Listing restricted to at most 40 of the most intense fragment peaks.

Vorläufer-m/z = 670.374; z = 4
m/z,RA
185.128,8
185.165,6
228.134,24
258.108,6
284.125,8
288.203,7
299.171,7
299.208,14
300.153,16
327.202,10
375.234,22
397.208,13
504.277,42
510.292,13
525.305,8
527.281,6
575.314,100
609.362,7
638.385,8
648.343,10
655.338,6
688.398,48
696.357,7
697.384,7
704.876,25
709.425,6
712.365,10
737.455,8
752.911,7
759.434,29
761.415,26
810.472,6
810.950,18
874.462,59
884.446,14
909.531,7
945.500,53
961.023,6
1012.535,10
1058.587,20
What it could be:
  VGAVAENATAKPGELLVLADALAESLR (firm, 99%)
Elemental formula: C117H200N32O39 | Theoretical neutral mass: 2677.4650 Da | Matched intensity: 88% | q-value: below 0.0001 | Protein match: Isoleucine--tRNA ligase (ileS, A1B835) | Location: 284-310 | Measured neutral mass: 2677.467 Da | Residues whose order the peaks leave open: V1-A3, A5-E6, N7-A8, T9-A10, P12-L15, L26-R27
Assigned peaks:
185.128  int LA
228.134  b3
258.108  int ADA
284.125  int PGE
288.203  y2
299.171  int GAVA
299.208  a4
300.153  int VAE
327.202  b4
375.234  y3
397.208  int PGEL
504.277  y4
510.292  int PGELL
527.281  b6
575.314  y5
609.362  int PGELLV
688.398  y6
696.357  b15-NH3^2
704.876  b15^2
712.365  b8
759.434  y7
761.415  b16^2
810.950  b17^2
874.462  y8
884.446  b10
945.500  y9
1012.535  b11
1058.587  y10

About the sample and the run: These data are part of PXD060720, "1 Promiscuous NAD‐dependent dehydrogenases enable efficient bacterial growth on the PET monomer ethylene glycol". The specimen is from Paracoccus denitrificans SD1. Sample details: material: cells. The peptides result from digestion with trypsin. Note that the data were acquired on Orbitrap Exploris 480 with HCD fragmentation.